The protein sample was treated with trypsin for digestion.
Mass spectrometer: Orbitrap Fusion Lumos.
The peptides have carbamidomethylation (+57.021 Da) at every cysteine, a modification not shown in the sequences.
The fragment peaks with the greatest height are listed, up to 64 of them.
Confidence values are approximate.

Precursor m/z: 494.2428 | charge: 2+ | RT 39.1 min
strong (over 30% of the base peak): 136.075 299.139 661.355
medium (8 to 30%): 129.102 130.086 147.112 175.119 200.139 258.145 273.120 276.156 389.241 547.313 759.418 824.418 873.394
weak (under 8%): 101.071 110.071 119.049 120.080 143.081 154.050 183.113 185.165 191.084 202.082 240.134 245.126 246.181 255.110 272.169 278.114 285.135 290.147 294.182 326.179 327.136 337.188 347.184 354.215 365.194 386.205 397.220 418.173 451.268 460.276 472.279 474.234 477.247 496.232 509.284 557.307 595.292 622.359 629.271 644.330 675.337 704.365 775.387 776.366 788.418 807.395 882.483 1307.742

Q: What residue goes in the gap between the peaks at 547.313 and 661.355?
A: Spacing 114.042 -> asparagine (N), residue mass 114.043.

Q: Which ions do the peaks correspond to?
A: y1-H2O (129.102), y1-NH3 (130.086), imm. Y (136.075), y1 (147.112), internal NS (202.082), internal NSA-H2O (255.110), y2-H2O (258.145), internal NSA (273.120), y2 (276.156), internal YN (278.114), a2 (299.139), b2 (327.136), internal NSAL (386.205), y3 (389.241), y4 (460.276), y5 (547.313), y6-NH3 (644.330), y6 (661.355), y7-NH3 (807.395), y7 (824.418)

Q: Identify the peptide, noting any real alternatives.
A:
1. YYNSALEK, 99%

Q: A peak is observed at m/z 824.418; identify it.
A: m/z 824.418 represents y7, namely the last 7 residues (YNSALEK), charge 1+.